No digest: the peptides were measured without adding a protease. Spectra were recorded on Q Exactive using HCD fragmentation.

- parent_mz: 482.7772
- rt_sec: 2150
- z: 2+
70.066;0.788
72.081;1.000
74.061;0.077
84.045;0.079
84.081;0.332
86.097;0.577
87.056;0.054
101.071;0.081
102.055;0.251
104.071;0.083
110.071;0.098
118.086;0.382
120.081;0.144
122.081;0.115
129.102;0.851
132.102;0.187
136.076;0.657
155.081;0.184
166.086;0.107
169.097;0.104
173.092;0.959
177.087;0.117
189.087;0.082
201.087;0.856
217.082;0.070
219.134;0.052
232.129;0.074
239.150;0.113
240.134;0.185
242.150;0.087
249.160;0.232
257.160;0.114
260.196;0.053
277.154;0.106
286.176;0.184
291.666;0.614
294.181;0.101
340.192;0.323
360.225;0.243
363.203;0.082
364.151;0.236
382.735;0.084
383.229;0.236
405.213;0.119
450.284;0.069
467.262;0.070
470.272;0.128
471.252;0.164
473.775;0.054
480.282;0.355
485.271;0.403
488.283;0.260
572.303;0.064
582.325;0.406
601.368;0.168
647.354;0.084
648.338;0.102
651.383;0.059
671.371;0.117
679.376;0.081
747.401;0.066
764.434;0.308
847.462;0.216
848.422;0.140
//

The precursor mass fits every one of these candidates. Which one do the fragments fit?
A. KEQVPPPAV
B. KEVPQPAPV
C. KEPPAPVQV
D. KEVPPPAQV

Final answer: A, KEQVPPPAV. In terms of matched b and y ions, the counts are 10 for A, 8 for B, 2 for C and 2 for D.

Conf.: very high, 98%
Annotation: imm P = 70.066, imm V = 72.081, imm E-H2O = 84.045, imm K-NH3 = 84.081, imm Q = 101.071, imm E = 102.055, y1 = 118.086, b2-H2O = 240.134, y3 = 286.176, b5 2+ = 291.666, int VPP = 294.181, b6 2+ = 340.192, int PPPA = 363.203, y4 = 383.229, b4-H2O = 467.262, p-H2O 2+ = 473.775, y5 = 480.282, b4 = 485.271, b5 = 582.325, a6 = 651.383, b6 = 679.376, b8 = 847.462
Looks chimeric with: AEYIQKNV (2+, m/z 482.76): b2 = 201.087, y2 = 232.129, y3 = 360.225, b3 = 364.151, y4 = 488.283, y5 = 601.368, y6 = 764.434